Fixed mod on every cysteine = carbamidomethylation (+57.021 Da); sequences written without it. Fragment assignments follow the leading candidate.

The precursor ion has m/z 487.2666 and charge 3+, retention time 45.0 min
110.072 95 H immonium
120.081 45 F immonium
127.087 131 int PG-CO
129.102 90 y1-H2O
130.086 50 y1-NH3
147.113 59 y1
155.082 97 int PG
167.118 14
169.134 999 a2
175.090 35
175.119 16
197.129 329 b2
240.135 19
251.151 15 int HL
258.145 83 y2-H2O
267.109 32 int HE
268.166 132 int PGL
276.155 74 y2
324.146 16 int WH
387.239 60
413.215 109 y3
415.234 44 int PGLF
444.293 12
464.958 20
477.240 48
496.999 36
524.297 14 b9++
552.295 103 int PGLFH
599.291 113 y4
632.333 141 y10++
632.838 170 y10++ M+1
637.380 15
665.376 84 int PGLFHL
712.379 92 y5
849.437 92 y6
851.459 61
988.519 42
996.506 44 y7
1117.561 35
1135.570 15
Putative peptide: PVPGLFHLWHEK
Certainty: 99%
Modifications: none
Elemental formula: C72H102N18O15
Calculated mass: 1458.7772 Da
Precursor mass error: +0.5 ppm
Explained intensity: 88%
Taxon: Homo sapiens
Measured neutral mass: 1458.778 Da
Stretches of unproven order: P1-V2, P3-L5

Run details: Species: Homo sapiens. Acquired with HCD fragmentation.